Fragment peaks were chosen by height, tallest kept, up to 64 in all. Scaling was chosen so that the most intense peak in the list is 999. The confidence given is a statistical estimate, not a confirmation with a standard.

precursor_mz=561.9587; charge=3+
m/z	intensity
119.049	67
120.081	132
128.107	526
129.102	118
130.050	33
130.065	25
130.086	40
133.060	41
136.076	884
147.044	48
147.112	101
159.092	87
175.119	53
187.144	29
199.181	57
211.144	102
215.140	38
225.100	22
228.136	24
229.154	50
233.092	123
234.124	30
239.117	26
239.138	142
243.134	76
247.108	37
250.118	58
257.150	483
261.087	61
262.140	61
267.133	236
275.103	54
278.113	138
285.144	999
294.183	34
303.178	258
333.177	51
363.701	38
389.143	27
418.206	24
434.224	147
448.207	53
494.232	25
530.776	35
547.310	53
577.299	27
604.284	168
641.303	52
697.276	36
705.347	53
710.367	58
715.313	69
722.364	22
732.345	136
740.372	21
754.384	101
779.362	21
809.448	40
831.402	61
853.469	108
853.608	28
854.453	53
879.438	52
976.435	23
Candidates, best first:
1) LQDHFLVVQWDQR - confident
Mods: none | Molecular formula: C77H114N22O21 | Intensity explained: 19% | Bonds covered: 9 of 12 | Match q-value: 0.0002 | Protein match: Pimeloyl-ACP methyl ester carboxylesterase (SAMN05444388_10276, A0A1M5IGU7) | Protein positions: 72-84 | Species: Flavobacterium johnsoniae | Order taken from the database: L1-H4
Assignments:
mz,ion
175.12,y1
303.18,y2
418.21,y3
604.28,y4
732.35,y5
831.40,y6
494.23,b4
641.30,b5
754.38,b6
853.47,b7
715.31,y5-17
120.08,imm. F
159.09,imm. W

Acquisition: This one is from Flavobacterium johnsoniae. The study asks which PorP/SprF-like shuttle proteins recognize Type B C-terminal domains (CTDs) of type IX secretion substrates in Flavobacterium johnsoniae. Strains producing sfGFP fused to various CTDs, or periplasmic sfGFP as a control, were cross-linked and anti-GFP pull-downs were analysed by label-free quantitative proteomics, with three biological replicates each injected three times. Sample details: strain: CJ1827 (streptomycin-resistant derivative of ATCC 17061); material: cell lysate; medium: Casitone Yeast Extract (CYE); extract: anti-GFP co-immunoprecipitation after DSSO cross-linking. The proteins had been digested by trypsin. The instrument used was Q Exactive Plus. Fragment peaks have been charge-reduced to 1+ wherever their charge could be determined.